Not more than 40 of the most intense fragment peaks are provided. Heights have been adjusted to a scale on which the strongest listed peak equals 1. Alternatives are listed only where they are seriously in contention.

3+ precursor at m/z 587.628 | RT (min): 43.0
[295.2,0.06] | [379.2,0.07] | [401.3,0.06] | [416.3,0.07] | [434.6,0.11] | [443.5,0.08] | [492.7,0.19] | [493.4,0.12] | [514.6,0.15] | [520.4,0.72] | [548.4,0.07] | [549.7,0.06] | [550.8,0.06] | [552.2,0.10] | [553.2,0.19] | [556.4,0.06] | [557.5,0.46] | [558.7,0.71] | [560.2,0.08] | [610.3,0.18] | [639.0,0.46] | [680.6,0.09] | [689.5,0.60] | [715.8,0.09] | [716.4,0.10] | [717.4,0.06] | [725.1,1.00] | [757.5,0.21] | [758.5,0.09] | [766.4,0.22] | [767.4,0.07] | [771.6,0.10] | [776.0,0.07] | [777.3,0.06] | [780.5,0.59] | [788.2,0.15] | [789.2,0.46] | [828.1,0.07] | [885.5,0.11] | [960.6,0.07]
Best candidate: SPQATYEVQFGHLQR (0.99)
Modifications: none | Chemical formula: C78H117N23O24 | Theoretical neutral mass: 1759.8642 Da | Explained intensity: 62% | Bonds covered: 12 of 14 | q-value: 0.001 | Observed mass: 1759.862 Da | Stretches of unproven order: L13-R15
Peak labels: 416.3 [y3], 553.2 [y4], 610.3 [y5], 757.5 [y6], 379.2 [y6++], 885.5 [y7], 443.5 [y7++], 492.7 [y8++], 557.5 [y9++], 639.0 [y10++], 689.5 [y11++], 725.1 [y12++], 789.2 [y13++], 558.7 [y14+++], 777.3 [b7], 548.4 [y9-H2O++], 680.6 [y11-H2O++], 295.2 [b3-H2O], 758.5 [y6 isotope]

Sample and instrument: Sampled organism(s): Sus scrofa domesticus. Conditions of this sample: strain: Pietrain; material: ejaculated spermatozoa; health: mature fertile; fraction: gel band 3; extract: SDS extraction, SDS-PAGE in-gel tryptic digest. Digest: trypsin. Acquisition details: instrument LTQ Orbitrap Velos, fragmentation CID. The fragment scans are low resolution (about ±0.5 m/z).